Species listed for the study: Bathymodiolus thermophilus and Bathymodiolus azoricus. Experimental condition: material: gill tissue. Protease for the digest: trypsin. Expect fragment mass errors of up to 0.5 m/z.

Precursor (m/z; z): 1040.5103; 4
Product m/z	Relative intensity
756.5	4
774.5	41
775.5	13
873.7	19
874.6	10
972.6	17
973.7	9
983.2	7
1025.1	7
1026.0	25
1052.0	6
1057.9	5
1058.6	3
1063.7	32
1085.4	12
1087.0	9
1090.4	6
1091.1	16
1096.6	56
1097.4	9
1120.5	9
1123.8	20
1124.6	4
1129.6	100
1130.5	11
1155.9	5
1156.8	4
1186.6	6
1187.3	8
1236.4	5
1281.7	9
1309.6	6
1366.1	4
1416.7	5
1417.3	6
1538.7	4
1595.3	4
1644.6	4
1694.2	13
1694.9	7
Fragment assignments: y8 = 774.5, y9 +V = 873.7, y10 +V = 972.6, b21^2+ = 1186.6, b24^2+ +DEN = 1366.1, b27^3+ +TNE = 1026.0, b29^3+ +IV = 1096.6, b30^3+ +V = 1129.6, y8-18 = 756.5, y8 isotope = 775.5, y9 isotope = 874.6, y10 isotope = 973.7
Assignment: ASDM(+15.99)ENTLGEKDNAEWKPLLIDENTNEIVVPTGTVGSR, about even
Neutral mass: 4158.012 Da